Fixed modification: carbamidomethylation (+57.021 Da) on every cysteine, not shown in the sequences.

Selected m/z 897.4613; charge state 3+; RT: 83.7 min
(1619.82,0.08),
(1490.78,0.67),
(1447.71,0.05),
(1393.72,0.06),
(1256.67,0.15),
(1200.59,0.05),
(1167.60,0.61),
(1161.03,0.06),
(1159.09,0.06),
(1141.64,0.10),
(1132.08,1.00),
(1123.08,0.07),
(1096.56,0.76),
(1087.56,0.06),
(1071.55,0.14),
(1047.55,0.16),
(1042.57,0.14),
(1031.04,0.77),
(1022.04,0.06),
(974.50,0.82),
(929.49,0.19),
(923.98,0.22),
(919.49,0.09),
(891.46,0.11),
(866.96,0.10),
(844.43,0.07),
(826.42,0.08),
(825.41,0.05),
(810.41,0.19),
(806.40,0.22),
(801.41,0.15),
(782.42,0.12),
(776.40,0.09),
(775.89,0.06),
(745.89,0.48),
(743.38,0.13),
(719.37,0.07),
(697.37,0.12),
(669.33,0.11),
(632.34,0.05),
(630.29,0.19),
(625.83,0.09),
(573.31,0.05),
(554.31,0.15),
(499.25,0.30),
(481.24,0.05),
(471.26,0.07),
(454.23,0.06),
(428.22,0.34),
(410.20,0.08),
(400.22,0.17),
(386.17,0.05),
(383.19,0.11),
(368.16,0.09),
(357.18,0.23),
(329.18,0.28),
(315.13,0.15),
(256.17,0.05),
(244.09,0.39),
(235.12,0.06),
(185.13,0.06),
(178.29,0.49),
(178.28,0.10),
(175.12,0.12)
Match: AGDLAAMLTNLEPHDVLFIDEIHR
Reliability: secure, 99%
Other candidates: -
Modifications: none
Precursor neutral mass: 2689.362 Da
Order not shown by the fragments: A1-D3, E21-H23
Interpreted peaks:
175.12	y1
554.31	y4
669.33	y5
782.42	y6
929.49	y7
1042.57	y8
1141.64	y9
1256.67	y10
1393.72	y11
697.37	y11++
1490.78	y12
745.89	y12++
1619.82	y13
810.41	y13++
866.96	y14++
923.98	y15++
974.50	y16++
1031.04	y17++
1096.56	y18++
1132.08	y19++
1167.60	y20++
244.09	b3
357.18	b4
428.22	b5
499.25	b6
630.29	b7
743.38	b8
844.43	b9
1071.55	b11
1200.59	b12
801.41	y13-H2O++
1022.04	y17-H2O++
1087.56	y18-H2O++
1123.08	y19-H2O++
1159.09	y20-NH3++
410.20	b5-H2O
481.24	b6-H2O
826.42	b9-H2O
329.18	a4
400.22	a5
471.26	a6
891.46	prec-H2O+++
185.13	int. LA
235.12	int. PH
256.17	int. LAA
454.23	int. NLEP

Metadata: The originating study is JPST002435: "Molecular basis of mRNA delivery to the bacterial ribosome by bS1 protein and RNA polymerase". The sample was sourced from Escherichia coli. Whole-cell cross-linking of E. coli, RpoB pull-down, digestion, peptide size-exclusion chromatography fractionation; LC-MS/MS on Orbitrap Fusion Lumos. Digestion was done with trypsin. Fragmentation by HCD; spectra measured on Orbitrap Fusion Lumos.